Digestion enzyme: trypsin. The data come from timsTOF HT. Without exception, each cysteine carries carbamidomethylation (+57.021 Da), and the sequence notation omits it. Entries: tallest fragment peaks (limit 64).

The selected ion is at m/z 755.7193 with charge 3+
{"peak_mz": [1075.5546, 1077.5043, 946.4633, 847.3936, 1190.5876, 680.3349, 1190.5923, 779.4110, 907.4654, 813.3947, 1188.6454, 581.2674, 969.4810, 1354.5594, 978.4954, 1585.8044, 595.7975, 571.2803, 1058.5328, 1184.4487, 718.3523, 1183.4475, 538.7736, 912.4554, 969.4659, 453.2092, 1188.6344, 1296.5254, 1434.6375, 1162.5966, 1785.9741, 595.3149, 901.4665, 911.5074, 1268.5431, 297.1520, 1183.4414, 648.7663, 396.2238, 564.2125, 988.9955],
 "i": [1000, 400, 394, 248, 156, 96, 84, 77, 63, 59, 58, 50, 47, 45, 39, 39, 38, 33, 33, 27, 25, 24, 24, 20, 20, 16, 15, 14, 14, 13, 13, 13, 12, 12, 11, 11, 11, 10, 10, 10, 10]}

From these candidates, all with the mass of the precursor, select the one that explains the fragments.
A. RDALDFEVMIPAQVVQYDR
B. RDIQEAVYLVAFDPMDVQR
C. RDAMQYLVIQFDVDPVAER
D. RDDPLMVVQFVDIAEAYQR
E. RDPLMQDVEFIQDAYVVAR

The peptide is RDALDFEVMIPAQVVQYDR (A). The matched b and y ions number 16 for A, 0 for B, 0 for C, 0 for D and 0 for E.

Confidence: 0.99
Peaks accounted for:
396.2238,internal PAQV
453.2092,y3
571.2803,b5
581.2674,y4
595.7975,b10^2
680.3349,y5
718.3523,b6
779.4110,y6
847.3936,b7
907.4654,y7
946.4633,b8
978.4954,y8
988.9955,y17-NH3^2
1058.5328,y9-NH3
1075.5546,y9
1077.5043,b9
1162.5966,a10
1188.6344,y10
1190.5876,b10
1585.8044,b14